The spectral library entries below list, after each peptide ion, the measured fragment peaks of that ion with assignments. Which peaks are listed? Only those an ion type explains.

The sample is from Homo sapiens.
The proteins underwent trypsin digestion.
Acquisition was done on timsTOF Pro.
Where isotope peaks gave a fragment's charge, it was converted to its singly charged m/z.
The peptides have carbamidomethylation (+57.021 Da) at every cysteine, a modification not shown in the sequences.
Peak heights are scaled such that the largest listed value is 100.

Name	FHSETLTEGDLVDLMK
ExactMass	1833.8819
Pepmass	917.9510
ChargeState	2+
|mz|Relative intensity|assignment|
|---|---|---|
|285.134|11|b2|
|316.186|2|internal TLT|
|354.157|3|b3-H2O|
|455.194|2|internal HSET|
|501.201|8|b4|
|506.270|4|y4|
|665.321|2|b12(2+)|
|715.340|13|b6|
|718.414|4|y6|
|816.391|3|b7|
|890.476|3|y8|
|945.447|2|b8|
|1099.468|2|b10-H2O|
|1117.485|4|b10|
|1120.557|10|y10|
|1463.737|3|y13|
|1687.830|24|y15|
|1834.900|100|p|
Estimated confidence: very strong, 99%